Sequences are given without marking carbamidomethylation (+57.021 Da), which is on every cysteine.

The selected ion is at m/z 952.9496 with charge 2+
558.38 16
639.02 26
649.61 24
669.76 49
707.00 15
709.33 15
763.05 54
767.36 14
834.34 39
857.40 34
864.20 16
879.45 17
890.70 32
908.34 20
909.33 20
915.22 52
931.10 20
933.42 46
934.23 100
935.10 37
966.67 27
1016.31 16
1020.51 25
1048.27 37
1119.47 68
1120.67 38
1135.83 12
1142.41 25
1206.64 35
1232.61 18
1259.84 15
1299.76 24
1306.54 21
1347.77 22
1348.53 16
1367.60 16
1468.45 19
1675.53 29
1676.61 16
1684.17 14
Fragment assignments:
m/z 763.05: y5
m/z 834.34: y6
m/z 933.42: y7
m/z 1048.27: y8
m/z 1119.47: y9
m/z 1232.61: y10
m/z 1347.77: y11
m/z 1675.53: y14
m/z 558.38: b5
m/z 857.40: b8
m/z 1142.41: b11
m/z 1468.45: b13
m/z 1120.67: y9 13C
m/z 1676.61: y14 13C
Peptide: TQNDVDIADVAYYFE(+14.02)K (0.85)
Modified residues: methylation on E15; Formula: C86H125N19O30; Calculated mass: 1903.8840 Da; Precursor error: +0.4 ppm; Protein match: Epithelial cell adhesion molecule (EPCAM, P16422); Protein positions: 203-218; Taxon: Homo sapiens

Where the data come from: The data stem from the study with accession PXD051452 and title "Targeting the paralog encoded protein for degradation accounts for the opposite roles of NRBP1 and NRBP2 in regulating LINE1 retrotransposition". The sample was prepared from Homo sapiens. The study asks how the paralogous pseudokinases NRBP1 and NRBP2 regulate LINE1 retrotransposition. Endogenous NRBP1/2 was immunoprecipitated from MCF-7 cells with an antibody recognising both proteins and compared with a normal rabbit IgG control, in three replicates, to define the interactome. The peptides result from digestion with trypsin. Fragment m/z values are accurate only to about 0.5.